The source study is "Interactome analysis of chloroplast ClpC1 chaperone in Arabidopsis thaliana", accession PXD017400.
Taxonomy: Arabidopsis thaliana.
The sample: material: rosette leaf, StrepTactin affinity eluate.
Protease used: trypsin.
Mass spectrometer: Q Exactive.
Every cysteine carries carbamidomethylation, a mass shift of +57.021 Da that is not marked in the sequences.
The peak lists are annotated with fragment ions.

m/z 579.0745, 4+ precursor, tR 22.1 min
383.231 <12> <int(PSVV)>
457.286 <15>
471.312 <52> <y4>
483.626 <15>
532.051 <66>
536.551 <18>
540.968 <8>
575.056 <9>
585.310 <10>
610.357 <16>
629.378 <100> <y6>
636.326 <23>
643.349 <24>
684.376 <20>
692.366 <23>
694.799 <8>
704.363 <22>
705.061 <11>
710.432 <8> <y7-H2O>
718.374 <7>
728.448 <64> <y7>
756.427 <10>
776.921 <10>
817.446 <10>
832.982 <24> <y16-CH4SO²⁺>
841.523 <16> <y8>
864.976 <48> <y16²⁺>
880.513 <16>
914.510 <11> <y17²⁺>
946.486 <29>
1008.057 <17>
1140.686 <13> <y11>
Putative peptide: TTPSVVAM(ox)NQKGELLVGTPAKR (confidence 90%)
Modifications: oxidation on M8; Formula: C99H173N29O32S; Bond coverage: 7 of 21; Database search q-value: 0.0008